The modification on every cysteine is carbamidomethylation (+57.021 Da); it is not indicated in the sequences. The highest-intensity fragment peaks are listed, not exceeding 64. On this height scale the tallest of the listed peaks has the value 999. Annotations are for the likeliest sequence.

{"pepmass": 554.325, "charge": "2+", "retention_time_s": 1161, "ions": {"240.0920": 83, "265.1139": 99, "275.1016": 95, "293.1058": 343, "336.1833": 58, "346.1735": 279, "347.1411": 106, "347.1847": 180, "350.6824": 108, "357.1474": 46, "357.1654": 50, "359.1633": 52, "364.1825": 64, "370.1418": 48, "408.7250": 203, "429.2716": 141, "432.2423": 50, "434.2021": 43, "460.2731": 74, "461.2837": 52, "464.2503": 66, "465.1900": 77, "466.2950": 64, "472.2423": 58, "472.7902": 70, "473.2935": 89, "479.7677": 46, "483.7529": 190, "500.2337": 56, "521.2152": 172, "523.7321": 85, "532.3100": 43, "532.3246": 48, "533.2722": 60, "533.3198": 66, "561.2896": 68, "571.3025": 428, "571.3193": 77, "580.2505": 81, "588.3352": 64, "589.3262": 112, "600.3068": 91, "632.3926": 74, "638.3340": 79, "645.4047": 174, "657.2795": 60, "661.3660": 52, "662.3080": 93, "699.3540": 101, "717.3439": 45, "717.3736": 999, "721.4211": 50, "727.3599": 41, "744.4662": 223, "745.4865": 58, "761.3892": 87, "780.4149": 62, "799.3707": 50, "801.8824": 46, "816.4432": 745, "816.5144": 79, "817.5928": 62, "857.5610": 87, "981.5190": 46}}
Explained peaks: y4 (461.28); y5 (532.32); y6 (645.40); y7 (744.47); y8 (857.56); y9 2+ (472.79); b3 (364.18); b3-H2O (346.17)
Peptide call: YSLVLAASKR, fairly high
Molecular formula: C50H86N14O14
Explained intensity: 13%
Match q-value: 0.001
Observed mass: 1106.635 Da

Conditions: The peptides come from proteins digested with trypsin.